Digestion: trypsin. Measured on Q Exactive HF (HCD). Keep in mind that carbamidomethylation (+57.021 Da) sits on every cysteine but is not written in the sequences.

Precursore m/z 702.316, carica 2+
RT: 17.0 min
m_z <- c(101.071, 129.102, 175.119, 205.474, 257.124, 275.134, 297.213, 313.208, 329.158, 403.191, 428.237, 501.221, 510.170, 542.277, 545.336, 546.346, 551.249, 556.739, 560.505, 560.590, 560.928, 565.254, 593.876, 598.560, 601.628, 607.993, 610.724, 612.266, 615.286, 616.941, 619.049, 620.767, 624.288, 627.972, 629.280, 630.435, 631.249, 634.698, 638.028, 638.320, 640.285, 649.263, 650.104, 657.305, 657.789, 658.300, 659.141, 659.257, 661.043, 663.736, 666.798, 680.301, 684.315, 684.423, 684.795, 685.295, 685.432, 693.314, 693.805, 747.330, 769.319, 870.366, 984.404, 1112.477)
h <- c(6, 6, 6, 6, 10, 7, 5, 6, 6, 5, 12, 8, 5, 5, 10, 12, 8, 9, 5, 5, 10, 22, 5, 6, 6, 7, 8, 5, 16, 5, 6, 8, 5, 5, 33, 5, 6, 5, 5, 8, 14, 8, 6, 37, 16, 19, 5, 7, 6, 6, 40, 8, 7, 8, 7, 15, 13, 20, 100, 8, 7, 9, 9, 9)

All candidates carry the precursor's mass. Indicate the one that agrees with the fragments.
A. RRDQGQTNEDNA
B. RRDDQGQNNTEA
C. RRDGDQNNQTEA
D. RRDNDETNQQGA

Selected: D, RRDNDETNQQGA.

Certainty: firm, 99%
Assignments:
mz,ion
693.805,precursor-NH3++
657.305,b5
629.280,b10++
565.254,b9++
693.314,precursor-H2O++
657.789,b11++
428.237,b3
257.124,y3-H2O
870.366,b7-NH3
556.739,b9-NH3++
984.404,b8-NH3
1112.477,b9-NH3
747.330,y7
501.221,b8++
620.767,b10-NH3++
275.134,y3
769.319,b6-NH3
101.071,immonium Q
313.208,b2
542.277,b4
403.191,y4